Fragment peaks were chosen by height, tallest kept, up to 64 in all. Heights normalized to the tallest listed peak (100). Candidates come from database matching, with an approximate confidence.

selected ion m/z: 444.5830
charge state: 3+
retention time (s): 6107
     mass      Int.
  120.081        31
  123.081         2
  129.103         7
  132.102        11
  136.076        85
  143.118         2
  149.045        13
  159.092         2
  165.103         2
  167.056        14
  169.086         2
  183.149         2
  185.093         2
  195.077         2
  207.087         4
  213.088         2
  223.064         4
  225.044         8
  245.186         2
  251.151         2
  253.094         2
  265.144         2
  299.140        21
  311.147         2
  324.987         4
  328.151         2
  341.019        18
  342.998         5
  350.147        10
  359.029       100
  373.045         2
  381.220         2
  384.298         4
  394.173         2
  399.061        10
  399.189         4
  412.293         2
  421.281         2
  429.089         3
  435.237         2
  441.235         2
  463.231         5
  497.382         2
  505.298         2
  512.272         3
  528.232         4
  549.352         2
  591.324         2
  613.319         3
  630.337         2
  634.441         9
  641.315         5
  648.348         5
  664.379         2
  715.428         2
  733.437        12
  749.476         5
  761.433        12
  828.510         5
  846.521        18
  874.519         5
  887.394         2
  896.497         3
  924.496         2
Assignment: YYPDHIKGLIL (prob. 40%); none of these (prob. 60%)
Ion assignments: 132.10 [y1], 136.08 [imm Y], 245.19 [y2], 299.14 [a2], 350.15 [int PDH], 412.29 [int IKGL], 463.23 [int PDHI], 591.32 [int PDHIK], 648.35 [int PDHIKG]

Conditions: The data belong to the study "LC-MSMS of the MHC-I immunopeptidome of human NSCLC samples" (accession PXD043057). Organism(s): Homo sapiens. Recorded for this sample: material: lung tumor tissue; clinical group: non-small cell lung carcinoma; extract: MHC class I immunoprecipitation (W6/32), eluted peptides. The spectra come from peptides that were not subjected to protease digestion. Measured on orbitrap.